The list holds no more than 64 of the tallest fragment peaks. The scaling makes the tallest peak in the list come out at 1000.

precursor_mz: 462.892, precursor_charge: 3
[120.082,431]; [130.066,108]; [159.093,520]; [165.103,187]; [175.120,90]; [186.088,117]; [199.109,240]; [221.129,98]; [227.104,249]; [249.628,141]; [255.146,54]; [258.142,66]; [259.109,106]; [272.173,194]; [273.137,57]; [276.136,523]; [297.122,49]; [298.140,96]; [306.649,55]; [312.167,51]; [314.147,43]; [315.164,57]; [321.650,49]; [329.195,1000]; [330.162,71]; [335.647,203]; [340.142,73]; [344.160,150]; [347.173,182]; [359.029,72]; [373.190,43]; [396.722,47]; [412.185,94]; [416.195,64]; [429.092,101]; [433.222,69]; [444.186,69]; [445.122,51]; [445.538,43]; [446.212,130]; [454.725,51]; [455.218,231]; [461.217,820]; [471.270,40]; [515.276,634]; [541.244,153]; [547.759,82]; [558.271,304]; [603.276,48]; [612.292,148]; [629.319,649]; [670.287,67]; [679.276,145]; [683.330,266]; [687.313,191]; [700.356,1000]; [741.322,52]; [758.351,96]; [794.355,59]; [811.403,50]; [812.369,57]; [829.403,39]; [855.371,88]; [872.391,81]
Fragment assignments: 120.08 is immonium F, 159.09 is immonium W, 165.10 is y3²⁺, 175.12 is y1, 186.09 is int AN, 199.11 is int PE-CO, 227.10 is int PE, 249.63 is y4-NH3²⁺, 255.15 is y2-NH3, 258.14 is y4²⁺, 259.11 is b2-NH3, 272.17 is y2, 276.14 is b2, 298.14 is int PEA, 306.65 is y5-NH3²⁺, 312.17 is y3-NH3, 314.15 is int QAN, 315.16 is y5²⁺, 329.20 is y3, 347.17 is b3, 412.19 is int ANPE, 433.22 is a4, 444.19 is b4-NH3, 454.73 is y8-H2O²⁺, 455.22 is y8-NH3²⁺, 461.22 is b4, 515.28 is y4, 541.24 is b5-NH3, 547.76 is y10-NH3²⁺, 558.27 is b5, 612.29 is y5-NH3, 629.32 is y5, 670.29 is b6-NH3, 683.33 is y6-NH3, 687.31 is b6, 700.36 is y6, 741.32 is b7-NH3, 758.35 is b7, 812.37 is y7-NH3, 829.40 is y7, 855.37 is b8-NH3, 872.39 is b8
Potential peptides:
1. FQANPEANWGPR, 0.99
Chemical formula: C62H87N19O18
Calculated monoisotopic mass: 1385.6476 Da
Protein match: tRNA (guanine(26)-N(2))-dimethyltransferase (TRMT1, Q9NXH9)
Order not fixed by the main ion series: F1-Q2

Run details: The sample derives from Homo sapiens. Digestion was done with trypsin. The data were collected using HCD fragmentation.